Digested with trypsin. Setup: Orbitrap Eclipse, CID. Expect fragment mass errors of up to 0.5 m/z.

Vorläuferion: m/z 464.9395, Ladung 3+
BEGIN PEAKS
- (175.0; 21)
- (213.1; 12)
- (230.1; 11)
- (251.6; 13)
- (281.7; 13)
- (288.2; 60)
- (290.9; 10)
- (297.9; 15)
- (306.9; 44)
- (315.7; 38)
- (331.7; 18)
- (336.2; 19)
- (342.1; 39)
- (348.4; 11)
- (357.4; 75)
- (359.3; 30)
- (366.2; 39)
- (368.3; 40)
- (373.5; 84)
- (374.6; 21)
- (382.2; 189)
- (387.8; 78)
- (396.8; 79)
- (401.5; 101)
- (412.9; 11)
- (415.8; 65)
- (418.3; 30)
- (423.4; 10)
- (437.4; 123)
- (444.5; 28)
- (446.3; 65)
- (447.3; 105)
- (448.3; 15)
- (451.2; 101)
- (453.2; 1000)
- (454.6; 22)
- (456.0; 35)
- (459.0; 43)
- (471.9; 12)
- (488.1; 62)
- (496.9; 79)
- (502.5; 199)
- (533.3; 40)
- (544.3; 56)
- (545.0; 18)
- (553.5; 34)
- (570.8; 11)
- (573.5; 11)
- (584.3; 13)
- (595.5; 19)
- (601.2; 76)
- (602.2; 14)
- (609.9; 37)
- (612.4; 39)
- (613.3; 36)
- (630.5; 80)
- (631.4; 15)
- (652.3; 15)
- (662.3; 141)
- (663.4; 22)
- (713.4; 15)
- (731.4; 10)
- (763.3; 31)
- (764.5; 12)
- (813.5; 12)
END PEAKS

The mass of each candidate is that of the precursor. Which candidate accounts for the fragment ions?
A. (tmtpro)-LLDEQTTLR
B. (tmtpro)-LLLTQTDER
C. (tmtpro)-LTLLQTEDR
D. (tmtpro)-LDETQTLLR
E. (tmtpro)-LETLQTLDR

Answer: D
The matched b and y ions number 5 for A, 3 for B, 4 for C, 14 for D and 5 for E.

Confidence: 99%
Marked peaks:
| m/z | ion |
|---|---|
| 175.0 | y1 |
| 288.2 | y2 |
| 315.7 | y5++ |
| 366.2 | y6++ |
| 373.5 | b4-H2O++ |
| 382.2 | b4++ |
| 401.5 | y3 |
| 418.3 | b1 |
| 437.4 | b5-H2O++ |
| 446.3 | b5++ |
| 496.9 | b6++ |
| 502.5 | y4 |
| 533.3 | b2 |
| 553.5 | b7++ |
| 609.9 | b8++ |
| 630.5 | y5 |
| 631.4 | y5 iso1 |
| 662.3 | b3 |
| 663.4 | b3 iso1 |
| 763.3 | b4 |
| 764.5 | b4 iso1 |